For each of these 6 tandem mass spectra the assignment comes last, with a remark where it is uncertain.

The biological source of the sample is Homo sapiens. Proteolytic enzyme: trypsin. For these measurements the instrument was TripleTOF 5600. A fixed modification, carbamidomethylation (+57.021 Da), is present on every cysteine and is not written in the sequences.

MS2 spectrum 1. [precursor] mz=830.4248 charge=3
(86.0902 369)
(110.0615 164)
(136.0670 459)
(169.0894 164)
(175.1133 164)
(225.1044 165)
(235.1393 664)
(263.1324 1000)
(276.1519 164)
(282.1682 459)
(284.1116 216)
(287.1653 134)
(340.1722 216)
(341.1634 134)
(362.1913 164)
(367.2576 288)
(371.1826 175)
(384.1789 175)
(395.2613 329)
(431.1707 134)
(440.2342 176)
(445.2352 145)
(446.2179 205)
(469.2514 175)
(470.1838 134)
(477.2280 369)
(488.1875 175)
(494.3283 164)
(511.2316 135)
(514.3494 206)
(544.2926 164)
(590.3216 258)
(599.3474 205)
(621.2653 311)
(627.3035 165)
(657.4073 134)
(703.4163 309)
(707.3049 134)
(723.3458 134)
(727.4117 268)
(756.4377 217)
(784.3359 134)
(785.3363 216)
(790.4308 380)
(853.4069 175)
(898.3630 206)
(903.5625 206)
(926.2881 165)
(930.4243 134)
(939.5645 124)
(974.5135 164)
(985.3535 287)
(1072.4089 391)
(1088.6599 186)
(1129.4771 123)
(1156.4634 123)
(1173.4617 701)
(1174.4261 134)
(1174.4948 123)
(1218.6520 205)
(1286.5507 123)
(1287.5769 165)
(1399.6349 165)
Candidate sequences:
1. AFITNFSMIIDGMTYPGIIKEK | 0.60
2. LGIPYRVIHNASIM[+15.9949]NAEAAGGYR | 0.10
The fragments do not clearly separate these candidates.
Ions assigned under the best match: 276.1519 (y2), 590.3216 (y10²⁺), 1218.6520 (y11-H2O)

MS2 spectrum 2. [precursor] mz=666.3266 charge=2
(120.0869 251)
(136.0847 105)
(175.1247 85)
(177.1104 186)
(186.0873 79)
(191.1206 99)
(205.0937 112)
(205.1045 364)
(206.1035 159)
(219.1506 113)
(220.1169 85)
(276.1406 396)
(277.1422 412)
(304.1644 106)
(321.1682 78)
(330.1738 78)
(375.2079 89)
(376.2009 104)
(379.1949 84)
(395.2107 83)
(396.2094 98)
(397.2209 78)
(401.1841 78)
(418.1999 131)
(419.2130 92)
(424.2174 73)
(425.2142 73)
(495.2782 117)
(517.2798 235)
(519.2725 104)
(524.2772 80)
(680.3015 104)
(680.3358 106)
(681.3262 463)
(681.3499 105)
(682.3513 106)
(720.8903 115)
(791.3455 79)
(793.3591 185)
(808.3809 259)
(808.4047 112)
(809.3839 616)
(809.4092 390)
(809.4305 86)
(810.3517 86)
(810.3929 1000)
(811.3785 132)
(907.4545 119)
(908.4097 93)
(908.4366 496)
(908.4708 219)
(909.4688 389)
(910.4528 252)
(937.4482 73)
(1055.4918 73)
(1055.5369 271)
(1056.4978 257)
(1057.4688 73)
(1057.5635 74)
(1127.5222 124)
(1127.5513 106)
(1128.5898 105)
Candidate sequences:
1. GFAFVQYDKEK | 0.99
Ions assigned: 519.2725 (y4), 682.3513 (y5), 810.3929 (y6), 909.4688 (y7), 1127.5513 (y9), 205.0937 (b2), 1056.4978 (b9), 793.3591 (y6-NH3)

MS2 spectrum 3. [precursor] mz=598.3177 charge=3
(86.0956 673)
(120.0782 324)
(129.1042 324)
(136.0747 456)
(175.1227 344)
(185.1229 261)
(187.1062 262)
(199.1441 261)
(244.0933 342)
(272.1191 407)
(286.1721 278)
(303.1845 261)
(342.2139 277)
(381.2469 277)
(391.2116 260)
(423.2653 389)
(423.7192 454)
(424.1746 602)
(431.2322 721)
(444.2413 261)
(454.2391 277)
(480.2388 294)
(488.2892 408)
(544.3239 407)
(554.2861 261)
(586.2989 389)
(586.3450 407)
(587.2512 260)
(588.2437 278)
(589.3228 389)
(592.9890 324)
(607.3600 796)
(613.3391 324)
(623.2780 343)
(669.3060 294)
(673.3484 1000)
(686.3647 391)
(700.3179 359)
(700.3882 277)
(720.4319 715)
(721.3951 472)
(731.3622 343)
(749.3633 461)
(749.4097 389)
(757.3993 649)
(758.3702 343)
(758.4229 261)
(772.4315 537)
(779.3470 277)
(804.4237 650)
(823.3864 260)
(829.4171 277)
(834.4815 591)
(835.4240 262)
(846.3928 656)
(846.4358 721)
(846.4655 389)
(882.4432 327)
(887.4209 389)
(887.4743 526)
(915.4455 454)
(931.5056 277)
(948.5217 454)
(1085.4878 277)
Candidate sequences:
1. VVSIYGSSIDVELQQR | 0.90
Ions assigned: 431.2322 (y3), 544.3239 (y4), 772.4315 (y6), 887.4743 (y7), 444.2413 (y7²⁺), 199.1441 (b2), 286.1721 (b3), 381.2469 (b4-H2O), 86.0956 (imm L/I), 136.0747 (imm Y)

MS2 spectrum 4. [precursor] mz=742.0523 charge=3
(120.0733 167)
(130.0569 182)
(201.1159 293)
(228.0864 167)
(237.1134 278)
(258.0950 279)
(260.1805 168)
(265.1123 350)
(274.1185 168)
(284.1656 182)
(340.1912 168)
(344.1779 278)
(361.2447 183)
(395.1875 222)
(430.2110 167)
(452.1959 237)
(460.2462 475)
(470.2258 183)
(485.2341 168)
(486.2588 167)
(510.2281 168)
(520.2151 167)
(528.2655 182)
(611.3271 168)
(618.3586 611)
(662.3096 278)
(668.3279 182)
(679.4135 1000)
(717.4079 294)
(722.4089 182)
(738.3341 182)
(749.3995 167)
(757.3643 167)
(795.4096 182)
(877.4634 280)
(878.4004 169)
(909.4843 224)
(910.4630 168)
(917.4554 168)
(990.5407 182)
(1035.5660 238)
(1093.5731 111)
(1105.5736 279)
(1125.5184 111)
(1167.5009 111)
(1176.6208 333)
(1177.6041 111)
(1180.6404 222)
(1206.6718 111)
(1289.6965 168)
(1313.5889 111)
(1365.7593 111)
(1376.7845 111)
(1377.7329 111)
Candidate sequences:
1. TYLVGNSLSLADLCVWATLK | 0.90
Ions assigned: 361.2447 (y3), 618.3586 (y5), 877.4634 (y7), 990.5407 (y8), 1105.5736 (y9), 1176.6208 (y10), 1289.6965 (y11)

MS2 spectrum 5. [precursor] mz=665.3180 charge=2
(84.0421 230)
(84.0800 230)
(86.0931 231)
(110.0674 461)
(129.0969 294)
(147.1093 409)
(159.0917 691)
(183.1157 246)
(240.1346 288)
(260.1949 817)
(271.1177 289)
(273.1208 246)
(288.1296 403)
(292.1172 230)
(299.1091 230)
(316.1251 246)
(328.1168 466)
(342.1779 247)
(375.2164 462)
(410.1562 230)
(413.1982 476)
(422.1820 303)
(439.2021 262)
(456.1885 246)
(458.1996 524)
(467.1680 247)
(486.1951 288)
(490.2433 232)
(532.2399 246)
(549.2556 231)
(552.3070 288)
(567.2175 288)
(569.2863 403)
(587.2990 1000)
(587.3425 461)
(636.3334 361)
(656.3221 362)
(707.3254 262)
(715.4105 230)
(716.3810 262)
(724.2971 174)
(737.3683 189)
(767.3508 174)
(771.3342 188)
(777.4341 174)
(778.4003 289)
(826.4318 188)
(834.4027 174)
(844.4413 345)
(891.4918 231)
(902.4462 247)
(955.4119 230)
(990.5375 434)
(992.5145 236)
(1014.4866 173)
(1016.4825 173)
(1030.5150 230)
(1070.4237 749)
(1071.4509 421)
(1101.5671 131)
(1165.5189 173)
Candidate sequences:
1. [-17.0265]-QSTWEKPDDLK | 0.99
Ions assigned: 147.1093 (y1), 260.1949 (y2), 375.2164 (y3), 490.2433 (y4), 587.2990 (y5), 715.4105 (y6), 844.4413 (y7), 1030.5150 (y8), 486.1951 (b4), 955.4119 (b8), 1070.4237 (b9), 569.2863 (y5-H2O), 826.4318 (y7-H2O), 1165.5189 (b10-H2O), 458.1996 (a4), 656.3221 (parent-H2O²⁺), 84.0800 (imm K-NH3), 86.0931 (imm L/I), 159.0917 (imm W)

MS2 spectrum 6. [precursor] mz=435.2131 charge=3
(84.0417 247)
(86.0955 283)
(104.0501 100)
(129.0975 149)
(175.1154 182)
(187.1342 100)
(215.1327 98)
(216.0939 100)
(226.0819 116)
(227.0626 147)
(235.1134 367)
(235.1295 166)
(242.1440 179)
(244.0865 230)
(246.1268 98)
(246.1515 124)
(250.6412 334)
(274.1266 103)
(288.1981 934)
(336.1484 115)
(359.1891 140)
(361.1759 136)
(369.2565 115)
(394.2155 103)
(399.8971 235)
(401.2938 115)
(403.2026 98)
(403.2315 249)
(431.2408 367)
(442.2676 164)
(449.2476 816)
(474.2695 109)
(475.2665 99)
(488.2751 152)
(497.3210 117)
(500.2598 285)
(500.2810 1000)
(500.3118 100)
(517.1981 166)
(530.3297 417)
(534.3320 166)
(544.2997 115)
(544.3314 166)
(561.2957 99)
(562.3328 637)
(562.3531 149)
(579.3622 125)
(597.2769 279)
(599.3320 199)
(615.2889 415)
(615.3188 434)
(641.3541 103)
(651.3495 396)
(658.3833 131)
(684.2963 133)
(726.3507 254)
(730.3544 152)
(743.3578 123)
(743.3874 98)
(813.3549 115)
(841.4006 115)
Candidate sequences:
1. LCNEEQELLR | 0.99
Ions assigned: 175.1154 (y1), 288.1981 (y2), 401.2938 (y3), 530.3297 (y4), 658.3833 (y5), 394.2155 (y6²⁺), 274.1266 (b2), 517.1981 (b4), 641.3541 (y5-NH3), 246.1268 (a2), 86.0955 (imm L/I)